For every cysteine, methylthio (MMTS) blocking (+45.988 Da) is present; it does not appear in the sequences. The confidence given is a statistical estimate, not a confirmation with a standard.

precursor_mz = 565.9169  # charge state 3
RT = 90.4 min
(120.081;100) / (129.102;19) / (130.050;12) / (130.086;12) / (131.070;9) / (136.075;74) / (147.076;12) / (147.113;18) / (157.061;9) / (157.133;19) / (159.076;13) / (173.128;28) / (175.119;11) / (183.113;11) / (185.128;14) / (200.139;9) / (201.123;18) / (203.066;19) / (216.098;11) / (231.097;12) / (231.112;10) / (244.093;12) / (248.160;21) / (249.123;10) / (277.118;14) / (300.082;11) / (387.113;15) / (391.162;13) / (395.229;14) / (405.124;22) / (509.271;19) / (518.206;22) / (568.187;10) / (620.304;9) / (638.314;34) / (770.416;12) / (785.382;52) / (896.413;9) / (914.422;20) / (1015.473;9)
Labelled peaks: Imm-F (120.08), Imm-Y (136.08), y6 (785.38), y5 (638.31), a2 (173.13), b5 (518.21), internal SDSD (405.12), y2 (248.16), y7 (914.42), y1-H2O (129.10), internal SD (203.07), y4 (509.27), b2 (201.12), y1 (147.11), y3 (395.23), internal EF (277.12), internal FEN (391.16), y1-NH3 (130.09), internal TE (231.10), internal EN (244.09), b2-H2O (183.11), internal EN-CO (216.10), internal FT (249.12), internal FT-H2O (231.11), y7-H2O (896.41), y5-H2O (620.30), y8 (1015.47)
Best candidate: ISDSDYTEFENFTK
Probability: 0.99
Elemental formula: C75H106N16O29 | Theoretical neutral mass: 1694.7312 Da | Share of listed intensity explained: 80% | Bond coverage: 10 of 13 | Termini: one end was not made by the enzyme

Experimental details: Origin (species): Marchantia polymorpha. Digestion: trypsin. MS instrument: Orbitrap Exploris 480 | fragmentation: HCD.